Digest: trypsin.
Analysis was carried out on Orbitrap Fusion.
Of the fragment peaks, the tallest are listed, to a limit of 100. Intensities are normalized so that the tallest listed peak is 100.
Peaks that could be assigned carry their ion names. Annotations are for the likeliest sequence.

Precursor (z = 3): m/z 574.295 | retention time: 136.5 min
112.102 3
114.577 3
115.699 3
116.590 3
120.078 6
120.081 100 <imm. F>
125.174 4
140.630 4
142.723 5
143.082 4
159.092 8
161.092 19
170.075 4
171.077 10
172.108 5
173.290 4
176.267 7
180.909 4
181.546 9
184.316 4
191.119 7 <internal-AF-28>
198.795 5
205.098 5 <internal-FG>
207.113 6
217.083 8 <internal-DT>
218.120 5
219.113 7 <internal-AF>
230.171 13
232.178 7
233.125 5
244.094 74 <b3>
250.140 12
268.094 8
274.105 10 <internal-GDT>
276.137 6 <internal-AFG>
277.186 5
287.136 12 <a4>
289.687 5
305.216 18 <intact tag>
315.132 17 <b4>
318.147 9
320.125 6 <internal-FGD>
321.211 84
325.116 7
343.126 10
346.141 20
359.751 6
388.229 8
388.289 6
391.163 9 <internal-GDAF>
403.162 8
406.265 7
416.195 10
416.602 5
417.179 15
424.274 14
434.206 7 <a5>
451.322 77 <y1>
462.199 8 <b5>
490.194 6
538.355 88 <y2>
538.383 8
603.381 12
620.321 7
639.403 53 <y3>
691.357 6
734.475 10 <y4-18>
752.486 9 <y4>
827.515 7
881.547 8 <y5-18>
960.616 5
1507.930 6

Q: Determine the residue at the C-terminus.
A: Lysine, K.

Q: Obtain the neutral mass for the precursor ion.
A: 1719.863 Da [(m/z − 1.00728) × 3].

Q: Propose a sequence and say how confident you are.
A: AGDAFGDTSFLTSK(tmtpro)
How sure: 0.99